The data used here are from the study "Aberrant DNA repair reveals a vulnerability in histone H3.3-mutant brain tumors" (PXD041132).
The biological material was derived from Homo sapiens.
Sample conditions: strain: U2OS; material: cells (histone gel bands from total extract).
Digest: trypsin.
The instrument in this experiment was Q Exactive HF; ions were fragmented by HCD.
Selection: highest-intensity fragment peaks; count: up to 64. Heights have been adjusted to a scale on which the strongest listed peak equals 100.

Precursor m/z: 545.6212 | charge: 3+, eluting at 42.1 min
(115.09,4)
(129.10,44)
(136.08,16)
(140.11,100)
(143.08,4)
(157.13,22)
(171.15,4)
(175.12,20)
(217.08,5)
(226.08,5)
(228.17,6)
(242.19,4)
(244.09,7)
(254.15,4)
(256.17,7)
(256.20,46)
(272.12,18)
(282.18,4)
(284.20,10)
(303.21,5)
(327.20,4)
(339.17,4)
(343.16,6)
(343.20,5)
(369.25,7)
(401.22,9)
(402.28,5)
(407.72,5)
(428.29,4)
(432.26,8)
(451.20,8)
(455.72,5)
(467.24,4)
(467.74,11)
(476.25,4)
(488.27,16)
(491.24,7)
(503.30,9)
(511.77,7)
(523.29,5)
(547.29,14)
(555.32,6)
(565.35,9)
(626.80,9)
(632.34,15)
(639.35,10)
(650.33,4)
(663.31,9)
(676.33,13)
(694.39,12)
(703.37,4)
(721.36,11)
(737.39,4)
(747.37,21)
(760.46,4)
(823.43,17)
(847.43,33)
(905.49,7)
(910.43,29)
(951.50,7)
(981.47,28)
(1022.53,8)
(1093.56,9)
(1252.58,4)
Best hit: K(+56.03)VVGDVAYDEAKER
Chance of being right: 0.85
Close rivals: none of these 0.15
Mods: propionylation on K1; Error: +6.5 ppm; Intensity explained: 40%; Backbone bonds with an ion: 10 of 13; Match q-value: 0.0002; Taxon: Homo sapiens; Neutral mass: 1633.842 Da
Fragment ions:
  175.12 y(1)
  432.26 y(3)
  503.30 y(4)
  632.34 y(5)
  747.37 y(6)
  910.43 y(7)
  455.72 y(7)^2
  981.47 y(8)
  491.24 y(8)^2
  1252.58 y(11)
  626.80 y(11)^2
  676.33 y(12)^2
  284.20 b(2)
  555.32 b(5)
  157.13 a(1)
  256.20 a(2)
  256.17 internal VVG
  272.12 internal VGD
  343.16 internal GDVA
  136.08 imm. Y